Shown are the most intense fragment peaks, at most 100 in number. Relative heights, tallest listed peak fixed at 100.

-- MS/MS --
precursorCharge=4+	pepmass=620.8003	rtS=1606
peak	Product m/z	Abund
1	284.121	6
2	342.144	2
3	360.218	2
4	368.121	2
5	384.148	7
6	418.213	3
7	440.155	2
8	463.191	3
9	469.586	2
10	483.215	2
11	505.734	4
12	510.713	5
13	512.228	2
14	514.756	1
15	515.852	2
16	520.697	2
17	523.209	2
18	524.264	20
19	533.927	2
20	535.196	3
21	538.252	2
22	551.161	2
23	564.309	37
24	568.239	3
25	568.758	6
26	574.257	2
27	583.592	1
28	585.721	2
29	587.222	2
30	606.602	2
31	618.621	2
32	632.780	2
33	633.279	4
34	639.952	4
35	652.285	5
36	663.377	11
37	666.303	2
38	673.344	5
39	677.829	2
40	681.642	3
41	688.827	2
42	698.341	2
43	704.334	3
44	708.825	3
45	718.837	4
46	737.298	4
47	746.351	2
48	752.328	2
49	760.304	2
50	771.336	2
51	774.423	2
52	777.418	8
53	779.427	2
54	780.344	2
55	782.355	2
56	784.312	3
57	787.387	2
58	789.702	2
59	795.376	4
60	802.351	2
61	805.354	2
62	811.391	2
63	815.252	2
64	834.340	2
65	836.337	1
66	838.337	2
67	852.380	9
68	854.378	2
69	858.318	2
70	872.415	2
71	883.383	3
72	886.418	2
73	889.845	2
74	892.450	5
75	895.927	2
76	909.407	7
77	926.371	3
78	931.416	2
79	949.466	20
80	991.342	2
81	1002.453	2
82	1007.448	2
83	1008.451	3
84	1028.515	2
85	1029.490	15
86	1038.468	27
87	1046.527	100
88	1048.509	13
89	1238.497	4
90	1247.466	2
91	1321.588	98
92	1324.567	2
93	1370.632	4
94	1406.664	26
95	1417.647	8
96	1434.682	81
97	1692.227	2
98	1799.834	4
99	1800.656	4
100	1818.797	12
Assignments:
360.218,y3
564.309,y5
663.377,y6
777.418,y7
892.450,y8
949.466,y9
1046.527,y10
673.344,y13^2
463.191,b4
737.298,b6
838.337,b7
1038.468,b9
632.780,b11^2
1321.588,b12
1434.682,b13
852.380,b16^2
909.407,b17^2
606.602,b17^3
1028.515,y10-H2O
1029.490,y10-NH3
514.756,y10-H2O^2
652.285,b12-H2O^2
708.825,b13-H2O^2
1799.834,b17-H2O
1406.664,a13
284.121,internal-PEG
384.148,internal-PGDN
483.215,internal-PGDNV
Top candidate: SVEM[+15.9949]HHTSLPEGLPGDNVGFNVK (0.90)
Modifications: oxidation on M4 | Formula: C107H166N30O36S | Error: -3.3 ppm | Explained intensity: 70% | Backbone bonds with an ion: 14 of 22 | Precursor neutral mass: 2479.172 Da

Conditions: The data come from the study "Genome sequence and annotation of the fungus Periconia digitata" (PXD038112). Sample species: Periconia digitata. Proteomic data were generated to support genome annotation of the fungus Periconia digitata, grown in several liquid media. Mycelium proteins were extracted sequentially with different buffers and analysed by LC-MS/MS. The sample: strain: Y3 (CNCM I-4278); material: mycelium. Digestion enzyme: trypsin. For these measurements the instrument was timsTOF Pro.